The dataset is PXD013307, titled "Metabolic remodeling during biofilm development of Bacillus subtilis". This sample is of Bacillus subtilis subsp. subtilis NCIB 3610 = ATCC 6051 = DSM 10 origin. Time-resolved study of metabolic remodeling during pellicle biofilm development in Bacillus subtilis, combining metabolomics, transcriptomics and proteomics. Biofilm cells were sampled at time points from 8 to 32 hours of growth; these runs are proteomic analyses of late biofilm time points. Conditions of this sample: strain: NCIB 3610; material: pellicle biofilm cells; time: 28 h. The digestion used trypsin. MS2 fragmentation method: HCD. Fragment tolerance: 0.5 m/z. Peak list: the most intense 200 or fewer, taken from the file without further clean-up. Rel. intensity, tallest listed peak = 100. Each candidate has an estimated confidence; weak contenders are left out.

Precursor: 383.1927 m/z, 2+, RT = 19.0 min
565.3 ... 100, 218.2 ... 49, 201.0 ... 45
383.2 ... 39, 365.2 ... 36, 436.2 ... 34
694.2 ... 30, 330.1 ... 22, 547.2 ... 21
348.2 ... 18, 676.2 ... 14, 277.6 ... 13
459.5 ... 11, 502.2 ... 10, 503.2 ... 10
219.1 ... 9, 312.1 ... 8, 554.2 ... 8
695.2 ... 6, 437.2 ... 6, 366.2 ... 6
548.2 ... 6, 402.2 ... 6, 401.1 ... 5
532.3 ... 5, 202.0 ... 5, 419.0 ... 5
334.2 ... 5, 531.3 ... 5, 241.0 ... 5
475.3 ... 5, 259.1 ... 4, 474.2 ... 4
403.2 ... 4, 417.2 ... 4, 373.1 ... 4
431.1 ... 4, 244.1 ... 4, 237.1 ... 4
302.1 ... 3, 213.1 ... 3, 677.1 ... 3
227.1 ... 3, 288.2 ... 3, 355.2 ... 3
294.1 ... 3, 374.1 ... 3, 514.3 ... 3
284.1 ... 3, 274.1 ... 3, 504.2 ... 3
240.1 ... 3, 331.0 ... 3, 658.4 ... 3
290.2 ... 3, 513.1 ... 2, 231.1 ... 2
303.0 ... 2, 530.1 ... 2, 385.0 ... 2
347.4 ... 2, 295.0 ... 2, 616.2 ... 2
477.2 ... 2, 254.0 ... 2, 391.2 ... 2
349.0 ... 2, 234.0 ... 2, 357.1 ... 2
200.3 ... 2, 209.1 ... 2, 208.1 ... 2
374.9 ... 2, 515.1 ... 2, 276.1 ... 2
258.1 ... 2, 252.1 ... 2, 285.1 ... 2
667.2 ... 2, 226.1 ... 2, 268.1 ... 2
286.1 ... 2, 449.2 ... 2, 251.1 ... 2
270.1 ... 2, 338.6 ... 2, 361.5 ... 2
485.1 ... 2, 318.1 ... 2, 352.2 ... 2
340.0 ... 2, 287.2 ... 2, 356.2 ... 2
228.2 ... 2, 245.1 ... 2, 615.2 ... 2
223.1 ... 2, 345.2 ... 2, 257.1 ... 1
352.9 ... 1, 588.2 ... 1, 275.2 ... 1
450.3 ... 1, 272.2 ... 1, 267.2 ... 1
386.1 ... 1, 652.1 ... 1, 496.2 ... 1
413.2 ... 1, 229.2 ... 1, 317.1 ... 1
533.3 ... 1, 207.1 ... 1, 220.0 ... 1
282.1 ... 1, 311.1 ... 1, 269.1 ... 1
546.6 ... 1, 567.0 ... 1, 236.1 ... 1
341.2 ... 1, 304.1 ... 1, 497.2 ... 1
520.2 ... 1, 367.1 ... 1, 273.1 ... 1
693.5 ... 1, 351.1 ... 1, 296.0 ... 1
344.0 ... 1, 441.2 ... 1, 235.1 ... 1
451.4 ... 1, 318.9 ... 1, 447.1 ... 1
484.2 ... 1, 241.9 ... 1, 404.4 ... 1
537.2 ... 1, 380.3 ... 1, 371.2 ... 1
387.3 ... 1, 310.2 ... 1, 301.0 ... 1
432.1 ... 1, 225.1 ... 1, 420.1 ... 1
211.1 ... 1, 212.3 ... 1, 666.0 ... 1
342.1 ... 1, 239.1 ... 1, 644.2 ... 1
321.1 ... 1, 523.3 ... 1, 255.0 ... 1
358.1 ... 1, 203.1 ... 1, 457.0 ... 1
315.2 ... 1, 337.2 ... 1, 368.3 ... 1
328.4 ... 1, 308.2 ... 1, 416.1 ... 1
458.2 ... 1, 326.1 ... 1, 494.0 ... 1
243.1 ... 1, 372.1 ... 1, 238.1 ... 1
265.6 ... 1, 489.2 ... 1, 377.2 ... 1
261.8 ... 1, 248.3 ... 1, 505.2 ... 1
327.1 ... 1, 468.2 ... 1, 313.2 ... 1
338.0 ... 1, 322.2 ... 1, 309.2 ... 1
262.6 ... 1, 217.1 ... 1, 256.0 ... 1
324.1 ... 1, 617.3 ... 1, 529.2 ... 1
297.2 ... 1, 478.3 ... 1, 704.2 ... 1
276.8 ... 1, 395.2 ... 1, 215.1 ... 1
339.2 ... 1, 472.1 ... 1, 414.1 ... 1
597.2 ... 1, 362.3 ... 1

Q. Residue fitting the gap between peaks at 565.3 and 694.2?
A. The separation is 128.9, consistent with glutamate (E) at residue mass 129.0.

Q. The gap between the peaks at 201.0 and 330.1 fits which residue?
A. Gap of 129.1 observed, consistent with residue mass 129.0 for glutamate (E).

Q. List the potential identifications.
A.
1. AEEAFAK - firm

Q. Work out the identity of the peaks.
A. [(201.0, "b2"), (218.2, "y2"), (302.1, "a3"), (312.1, "b3-H2O"), (330.1, "b3"), (365.2, "y3"), (366.2, "y3 isotope"), (401.1, "b4"), (436.2, "y4"), (437.2, "y4 isotope"), (547.2, "y5-H2O"), (565.3, "y5"), (676.2, "y6-H2O"), (677.1, "y6-H2O isotope"), (694.2, "y6"), (695.2, "y6 isotope")]

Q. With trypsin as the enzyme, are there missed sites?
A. No site was missed.

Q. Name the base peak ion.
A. The m/z 565.3 peak is y5, meaning the last 5 residues (EAFAK), charge 1+.

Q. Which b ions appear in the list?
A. b2, b3 and b4.